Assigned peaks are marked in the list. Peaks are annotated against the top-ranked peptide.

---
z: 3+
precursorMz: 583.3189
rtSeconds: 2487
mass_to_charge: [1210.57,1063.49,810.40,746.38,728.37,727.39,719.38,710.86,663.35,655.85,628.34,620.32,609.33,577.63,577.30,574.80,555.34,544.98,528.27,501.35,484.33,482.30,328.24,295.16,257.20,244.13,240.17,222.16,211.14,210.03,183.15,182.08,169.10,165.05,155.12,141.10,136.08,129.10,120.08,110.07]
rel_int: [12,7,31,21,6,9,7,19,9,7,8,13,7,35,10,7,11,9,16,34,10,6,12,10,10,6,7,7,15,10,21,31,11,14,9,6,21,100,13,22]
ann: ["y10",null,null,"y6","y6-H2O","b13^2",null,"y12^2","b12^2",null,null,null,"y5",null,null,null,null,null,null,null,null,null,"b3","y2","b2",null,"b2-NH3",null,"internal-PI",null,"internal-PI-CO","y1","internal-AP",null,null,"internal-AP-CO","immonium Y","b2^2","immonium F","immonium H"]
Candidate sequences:
1. KKAPIFTSEHGEKLY, firm, 99%
Modifications: none; Elemental formula: C81H126N20O23; Matched intensity: 58%; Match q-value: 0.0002; Measured neutral mass: 1746.935 Da; Order not shown by the fragments: P4-I5, F6-E9, G11-E12

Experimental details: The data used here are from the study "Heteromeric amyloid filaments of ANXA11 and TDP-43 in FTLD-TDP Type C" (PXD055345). Sample organism: Homo sapiens. Recorded for this sample: material: prefrontal cortex, sarkosyl-insoluble filament extract; clinical group: FTLD-TDP type C; extract: sarkosyl-insoluble, chymotrypsin digest; fraction: 4. For digestion, chymotrypsin was used. The peptide ions were fragmented by HCD; the mass spectrometer was Q Exactive Plus.